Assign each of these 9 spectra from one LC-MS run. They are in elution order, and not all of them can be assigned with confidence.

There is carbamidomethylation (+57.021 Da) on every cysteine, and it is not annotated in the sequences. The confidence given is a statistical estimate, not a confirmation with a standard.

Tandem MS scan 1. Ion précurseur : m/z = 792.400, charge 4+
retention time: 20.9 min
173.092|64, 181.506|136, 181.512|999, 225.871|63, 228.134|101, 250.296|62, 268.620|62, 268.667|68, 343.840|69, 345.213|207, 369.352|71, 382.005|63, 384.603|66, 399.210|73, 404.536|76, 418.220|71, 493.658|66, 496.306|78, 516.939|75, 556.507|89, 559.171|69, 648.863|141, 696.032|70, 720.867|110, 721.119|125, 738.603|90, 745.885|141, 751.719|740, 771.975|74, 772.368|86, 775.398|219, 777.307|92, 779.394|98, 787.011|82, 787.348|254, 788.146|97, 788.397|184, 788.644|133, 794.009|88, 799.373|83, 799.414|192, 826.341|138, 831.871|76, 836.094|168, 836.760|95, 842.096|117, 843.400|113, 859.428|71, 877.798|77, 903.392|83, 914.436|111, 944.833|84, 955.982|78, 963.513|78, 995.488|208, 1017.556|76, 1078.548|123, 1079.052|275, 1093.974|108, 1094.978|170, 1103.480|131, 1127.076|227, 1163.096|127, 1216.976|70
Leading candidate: GMVQDLQAAPPGSVVVLHGCAHNPTGIDPTK, low
Matched peaks: {"345.213": "y3", "751.719": "y22+++", "772.368": "b7", "775.398": "y23+++", "788.146": "p-NH3++++", "788.397": "p-NH3++++ isotope", "788.644": "p-NH3++++ 2nd isotope", "843.400": "b8", "914.436": "b9", "1078.548": "y21++", "1079.052": "y21++ isotope", "1127.076": "y22++"}

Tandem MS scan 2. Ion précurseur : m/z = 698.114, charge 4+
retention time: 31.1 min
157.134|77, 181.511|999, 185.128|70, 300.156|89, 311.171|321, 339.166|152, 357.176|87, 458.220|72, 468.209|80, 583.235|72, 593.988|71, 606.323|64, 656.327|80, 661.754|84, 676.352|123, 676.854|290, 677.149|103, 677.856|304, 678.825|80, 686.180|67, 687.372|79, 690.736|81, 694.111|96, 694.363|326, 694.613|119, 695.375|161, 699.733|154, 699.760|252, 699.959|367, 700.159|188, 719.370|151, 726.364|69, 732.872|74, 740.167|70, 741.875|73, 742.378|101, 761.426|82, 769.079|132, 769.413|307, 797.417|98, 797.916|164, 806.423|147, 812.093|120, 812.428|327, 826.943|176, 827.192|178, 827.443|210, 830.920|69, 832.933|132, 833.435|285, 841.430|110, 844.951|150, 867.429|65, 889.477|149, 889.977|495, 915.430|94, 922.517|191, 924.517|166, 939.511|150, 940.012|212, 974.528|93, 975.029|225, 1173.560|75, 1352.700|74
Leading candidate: EGAVEDLQAVLALEPHNKDAQAELTK, low
Matched peaks: {"339.166": "b4-H2O", "357.176": "b4", "468.209": "b5-H2O", "583.235": "b6-H2O", "676.352": "y12++", "797.417": "y14++", "797.916": "y14++ isotope", "832.933": "y15++", "889.477": "y16++", "974.528": "y18++"}

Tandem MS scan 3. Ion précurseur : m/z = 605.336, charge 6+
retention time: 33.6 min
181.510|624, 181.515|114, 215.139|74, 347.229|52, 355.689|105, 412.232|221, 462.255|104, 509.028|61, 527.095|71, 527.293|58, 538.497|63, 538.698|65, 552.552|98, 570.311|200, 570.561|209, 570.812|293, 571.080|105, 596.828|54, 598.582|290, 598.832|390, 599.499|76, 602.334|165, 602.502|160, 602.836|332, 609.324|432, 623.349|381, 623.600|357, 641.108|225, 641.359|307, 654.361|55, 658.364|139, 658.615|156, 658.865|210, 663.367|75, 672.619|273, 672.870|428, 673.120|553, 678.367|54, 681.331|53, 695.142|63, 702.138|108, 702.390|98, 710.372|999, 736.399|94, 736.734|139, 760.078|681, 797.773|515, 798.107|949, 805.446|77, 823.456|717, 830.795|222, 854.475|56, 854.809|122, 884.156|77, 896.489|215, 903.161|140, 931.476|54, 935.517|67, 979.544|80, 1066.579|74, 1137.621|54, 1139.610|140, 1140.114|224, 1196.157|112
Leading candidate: VFHTVRPSIPNVPHTRPAAEALVASGVLTFDSLK, fairly high
Modified residues: none; Molecular formula: C165H264N46O46; Order not fixed by the main ion series: V1-E20, G26-V27, S32-K34
Matched peaks: {"347.229": "y3", "355.689": "y6++", "412.232": "y7++", "462.255": "y4", "602.334": "p-H2O^6", "602.502": "p-NH3^6", "609.324": "y5", "702.390": "y14-NH3++", "710.372": "y6", "736.399": "b20+++", "736.734": "b20+++ isotope", "760.078": "b21+++", "797.773": "b22+++", "798.107": "b22+++ isotope", "805.446": "y7-H2O", "823.456": "y7", "830.795": "b23+++", "854.475": "b24+++", "854.809": "b24+++ isotope", "935.517": "b27+++", "979.544": "y9", "1066.579": "y10", "1137.621": "y11", "1139.610": "b21++", "1140.114": "b21++ isotope", "1196.157": "b22++"}

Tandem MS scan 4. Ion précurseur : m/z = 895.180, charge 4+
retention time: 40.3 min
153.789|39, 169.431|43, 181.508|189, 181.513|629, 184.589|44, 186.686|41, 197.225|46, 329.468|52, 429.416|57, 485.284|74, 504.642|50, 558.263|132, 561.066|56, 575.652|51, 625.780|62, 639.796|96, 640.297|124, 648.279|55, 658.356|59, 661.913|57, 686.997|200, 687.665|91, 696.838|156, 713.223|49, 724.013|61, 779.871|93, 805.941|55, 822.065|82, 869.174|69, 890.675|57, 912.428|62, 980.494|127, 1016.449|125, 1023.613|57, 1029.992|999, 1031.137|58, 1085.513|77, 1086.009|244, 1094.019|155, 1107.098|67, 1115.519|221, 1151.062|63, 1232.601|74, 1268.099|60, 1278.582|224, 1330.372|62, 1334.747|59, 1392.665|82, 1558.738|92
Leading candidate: WVM[Oxidation]SQGPDVVYIQPQFQPASDHAPPWDAAAPR, fairly high
Modified residues: oxidation on M3; Molecular formula: C163H233N43O47S; Order not fixed by the main ion series: W1-Q5, G6-V9, P14-Q17, P18-A23, P24-D27, A28-R32
Matched peaks: {"485.284": "y5", "648.279": "b5", "686.997": "y19+++", "779.871": "y15++", "890.675": "p-H2O++++", "980.494": "y9", "1016.449": "b9", "1029.992": "y19++", "1085.513": "y20-NH3++", "1094.019": "y20++", "1115.519": "b10", "1278.582": "b11", "1558.738": "y15"}

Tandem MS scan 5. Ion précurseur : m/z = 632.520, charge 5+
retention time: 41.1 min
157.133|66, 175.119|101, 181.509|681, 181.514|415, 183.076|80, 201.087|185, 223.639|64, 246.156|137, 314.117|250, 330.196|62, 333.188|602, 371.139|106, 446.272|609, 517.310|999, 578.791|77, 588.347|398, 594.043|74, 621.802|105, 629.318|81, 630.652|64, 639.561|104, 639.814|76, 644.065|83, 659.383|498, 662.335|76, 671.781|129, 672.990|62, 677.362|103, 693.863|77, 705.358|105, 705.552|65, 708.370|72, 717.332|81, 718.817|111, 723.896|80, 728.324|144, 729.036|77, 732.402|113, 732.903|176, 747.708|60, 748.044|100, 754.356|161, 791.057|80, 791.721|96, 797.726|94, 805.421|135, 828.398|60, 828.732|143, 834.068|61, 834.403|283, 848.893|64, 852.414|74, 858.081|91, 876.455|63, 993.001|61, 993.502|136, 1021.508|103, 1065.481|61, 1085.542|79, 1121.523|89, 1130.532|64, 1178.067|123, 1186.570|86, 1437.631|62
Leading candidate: EAMGPGGSSDHFPALLQPDHTLLQAAALSAR, fairly high
Modified residues: none; Molecular formula: C137H216N40O44S; Order not fixed by the main ion series: E1-A2, M3-Q17, P18-L23
Matched peaks: {"175.119": "y1", "183.076": "b2-H2O", "201.087": "b2", "223.639": "y4++", "246.156": "y2", "314.117": "b3-H2O", "330.196": "y7++", "333.188": "y3", "371.139": "b4-H2O", "446.272": "y4", "517.310": "y5", "588.347": "y6", "659.383": "y7", "677.362": "int(PDHTLL)", "718.817": "b15-H2O++", "732.402": "y14++", "732.903": "y14++ isotope", "834.068": "b24+++", "1121.523": "b22-NH3++", "1178.067": "b23-NH3++", "1186.570": "b23++"}

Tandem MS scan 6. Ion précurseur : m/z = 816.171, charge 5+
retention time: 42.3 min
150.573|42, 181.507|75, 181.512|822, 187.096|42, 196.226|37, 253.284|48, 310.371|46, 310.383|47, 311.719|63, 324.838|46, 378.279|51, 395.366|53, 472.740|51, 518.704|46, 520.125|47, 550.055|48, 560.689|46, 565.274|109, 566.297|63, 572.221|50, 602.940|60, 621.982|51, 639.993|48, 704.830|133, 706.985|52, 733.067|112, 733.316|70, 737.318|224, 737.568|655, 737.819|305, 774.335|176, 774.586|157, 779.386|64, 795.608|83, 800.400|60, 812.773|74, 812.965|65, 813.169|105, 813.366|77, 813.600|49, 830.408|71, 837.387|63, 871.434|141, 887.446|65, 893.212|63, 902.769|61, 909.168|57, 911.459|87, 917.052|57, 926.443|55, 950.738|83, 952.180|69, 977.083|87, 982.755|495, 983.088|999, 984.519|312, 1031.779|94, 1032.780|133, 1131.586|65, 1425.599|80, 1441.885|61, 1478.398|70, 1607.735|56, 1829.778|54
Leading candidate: VLGMNGDLALFPTEEDQEEWEAGHPPEDHELCGINK, low
Matched peaks: {"704.830": "y12++", "800.400": "b8", "812.773": "p-NH3^5", "837.387": "y15++", "871.434": "b9", "982.755": "y25+++", "983.088": "y25+++ isotope", "984.519": "b10", "1031.779": "y26+++", "1131.586": "b11"}

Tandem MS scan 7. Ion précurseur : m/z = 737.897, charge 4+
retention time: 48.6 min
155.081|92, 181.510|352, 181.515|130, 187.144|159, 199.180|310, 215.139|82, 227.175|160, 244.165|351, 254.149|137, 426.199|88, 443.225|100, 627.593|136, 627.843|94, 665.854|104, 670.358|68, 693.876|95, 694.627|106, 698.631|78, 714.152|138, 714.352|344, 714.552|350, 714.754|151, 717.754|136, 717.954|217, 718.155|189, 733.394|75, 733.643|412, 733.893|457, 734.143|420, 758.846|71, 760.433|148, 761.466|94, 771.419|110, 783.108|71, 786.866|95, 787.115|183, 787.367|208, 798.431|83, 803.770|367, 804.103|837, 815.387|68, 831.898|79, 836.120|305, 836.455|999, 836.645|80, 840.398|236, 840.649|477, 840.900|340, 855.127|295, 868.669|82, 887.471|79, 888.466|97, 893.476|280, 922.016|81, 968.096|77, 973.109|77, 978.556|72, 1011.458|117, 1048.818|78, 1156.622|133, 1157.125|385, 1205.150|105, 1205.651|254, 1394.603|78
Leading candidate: ASLNGPPPMEIVEGLRNPSLDKFLPTR, low
Matched peaks: {"244.165": "a3", "254.149": "b3-H2O", "426.199": "b5-NH3", "443.225": "b5", "733.394": "p-H2O++++", "733.643": "p-NH3++++", "733.893": "p-NH3++++ isotope", "734.143": "p-NH3++++ 2nd isotope", "761.466": "y6", "771.419": "y20+++", "803.770": "y21+++", "804.103": "y21+++ isotope", "836.120": "y22+++", "855.127": "y23+++", "888.466": "b17++", "1156.622": "y20++", "1205.150": "y21++", "1205.651": "y21++ isotope"}

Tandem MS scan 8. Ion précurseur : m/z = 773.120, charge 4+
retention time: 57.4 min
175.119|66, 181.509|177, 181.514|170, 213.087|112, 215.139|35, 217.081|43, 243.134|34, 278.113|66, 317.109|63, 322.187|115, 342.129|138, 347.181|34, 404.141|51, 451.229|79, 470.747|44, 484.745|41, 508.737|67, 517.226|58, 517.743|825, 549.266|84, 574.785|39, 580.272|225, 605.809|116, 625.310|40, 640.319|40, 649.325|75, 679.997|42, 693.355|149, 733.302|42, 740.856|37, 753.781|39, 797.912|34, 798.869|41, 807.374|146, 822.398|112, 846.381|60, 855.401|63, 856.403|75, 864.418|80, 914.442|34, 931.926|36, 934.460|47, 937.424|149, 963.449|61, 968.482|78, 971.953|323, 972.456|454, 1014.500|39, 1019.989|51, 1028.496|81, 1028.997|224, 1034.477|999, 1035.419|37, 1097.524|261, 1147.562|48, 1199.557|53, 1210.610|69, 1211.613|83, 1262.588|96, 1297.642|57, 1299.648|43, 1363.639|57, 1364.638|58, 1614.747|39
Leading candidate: YNPHITELELSSNDLTDLPDELEEFR, high
Modified residues: none; Molecular formula: C135H205N33O50; Order not fixed by the main ion series: Y1-N2, P3-I5, T6-E7, S12-D14
Matched peaks: {"175.119": "y1", "213.087": "int(PD)", "215.139": "int(IT)", "217.081": "int(TD)", "243.134": "int(EL)", "278.113": "b2", "317.109": "int(SND)", "322.187": "y2", "342.129": "int(PDE)", "347.181": "y5++", "404.141": "int(SSND)", "451.229": "y3", "484.745": "b8++", "508.737": "y8-H2O++", "517.743": "y8++", "549.266": "b9++", "580.272": "y4", "605.809": "b10++", "625.310": "b5", "640.319": "b11-H2O++", "649.325": "b11++", "693.355": "y5", "740.856": "b13-H2O++", "798.869": "b14-NH3++", "807.374": "b14++", "822.398": "y6", "855.401": "b7", "914.442": "b16++", "931.926": "y16-NH3++", "937.424": "y7", "963.449": "b17-NH3++", "968.482": "b8", "971.953": "b17++", "972.456": "b17++ isotope", "1019.989": "b18-NH3++", "1028.496": "b18++", "1034.477": "y8", "1097.524": "b9", "1147.562": "y9", "1210.610": "b10", "1211.613": "b10 isotope", "1262.588": "y10", "1297.642": "b11", "1363.639": "y11", "1364.638": "y11 isotope"}

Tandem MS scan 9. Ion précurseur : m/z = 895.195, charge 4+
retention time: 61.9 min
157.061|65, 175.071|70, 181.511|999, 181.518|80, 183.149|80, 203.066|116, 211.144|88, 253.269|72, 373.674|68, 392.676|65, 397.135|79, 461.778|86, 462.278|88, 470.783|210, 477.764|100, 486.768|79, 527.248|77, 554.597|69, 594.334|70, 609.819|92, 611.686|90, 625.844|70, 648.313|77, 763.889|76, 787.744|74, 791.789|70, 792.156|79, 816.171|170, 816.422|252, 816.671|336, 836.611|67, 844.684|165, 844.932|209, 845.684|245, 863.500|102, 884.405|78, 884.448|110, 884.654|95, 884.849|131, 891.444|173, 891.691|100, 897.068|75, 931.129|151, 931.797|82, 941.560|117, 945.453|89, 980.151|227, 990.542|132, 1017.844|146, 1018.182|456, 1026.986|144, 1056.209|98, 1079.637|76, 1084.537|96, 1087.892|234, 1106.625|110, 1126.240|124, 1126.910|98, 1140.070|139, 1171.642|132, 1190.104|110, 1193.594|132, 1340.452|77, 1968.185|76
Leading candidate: SDNPIIFFEHVLLYNVKGEAGDKDEVACLER, fairly high
Modified residues: only the fixed ones; Molecular formula: C159H245N41O51S; Order not fixed by the main ion series: S1-D2, P4-I5, F8-V11, N15-V26, A27-R31
Matched peaks: {"175.071": "a2", "203.066": "b2", "397.135": "b4-NH3", "527.248": "b5", "648.313": "y5", "816.171": "y28++++", "816.422": "y28++++ isotope", "816.671": "y28++++ 2nd isotope", "844.684": "y29++++", "844.932": "b14++", "931.129": "y24+++", "945.453": "y17++", "980.151": "y25+++", "1017.844": "y26+++", "1018.182": "y26+++ isotope", "1026.986": "y18++", "1087.892": "y28+++", "1140.070": "y20++"}

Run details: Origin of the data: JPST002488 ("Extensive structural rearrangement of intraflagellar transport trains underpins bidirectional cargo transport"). The sample was obtained from Chlamydomonas reinhardtii. Conditions of this sample: strain: CC-4422 (dhc1b-3, mt+); genotype: dhc1b-3 temperature-sensitive dynein-2 heavy chain mutant; material: cilia; treatment: 34 °C for 10 hours, in situ DSSO cross-linking; medium: Tris-acetate-phosphate (TAP); extract: DSSO cross-linked peptides, size exclusion chromatography fraction; fraction: SEC A4. The protein sample was treated with trypsin for digestion. MS instrument: Orbitrap Eclipse.